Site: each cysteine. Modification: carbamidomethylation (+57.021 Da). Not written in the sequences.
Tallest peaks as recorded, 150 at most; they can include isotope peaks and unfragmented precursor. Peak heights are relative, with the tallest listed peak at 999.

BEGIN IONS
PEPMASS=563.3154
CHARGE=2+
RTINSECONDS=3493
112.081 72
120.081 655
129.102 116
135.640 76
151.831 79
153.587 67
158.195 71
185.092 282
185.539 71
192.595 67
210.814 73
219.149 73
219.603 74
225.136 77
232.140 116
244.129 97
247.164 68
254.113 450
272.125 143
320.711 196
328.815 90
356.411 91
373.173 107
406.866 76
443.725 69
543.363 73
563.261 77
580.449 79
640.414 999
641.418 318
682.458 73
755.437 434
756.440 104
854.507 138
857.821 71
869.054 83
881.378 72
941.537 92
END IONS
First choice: [Acetyl]-AASVDPLVVGR
Probability: 0.99
Modifications: acetylation on the N-terminus | Molecular formula: C49H84N14O16 | Share of listed intensity explained: 59% | Precursor neutral mass: 1124.616 Da | Order taken from the database: A1-A2, L7-V9, G10-R11
Ions assigned: 185.092 (b2), 232.140 (y2), 244.129 (a3), 254.113 (b3-H2O), 272.125 (b3), 320.711 (y6 2+), 373.173 (int(ASVD)), 543.363 (y5), 640.414 (y6), 641.418 (y6 isotope), 755.437 (y7), 756.440 (y7 isotope), 854.507 (y8), 941.537 (y9)

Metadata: Sample details: organism: Brassica napus; material: rapeseed protein isolate; extract: alkaline extraction, acid precipitation, soluble at pH 7.2, ultrafiltration 3 kDa. Peptides were generated by digestion with trypsin. Note that the data were acquired on Orbitrap Exploris 480 with HCD fragmentation.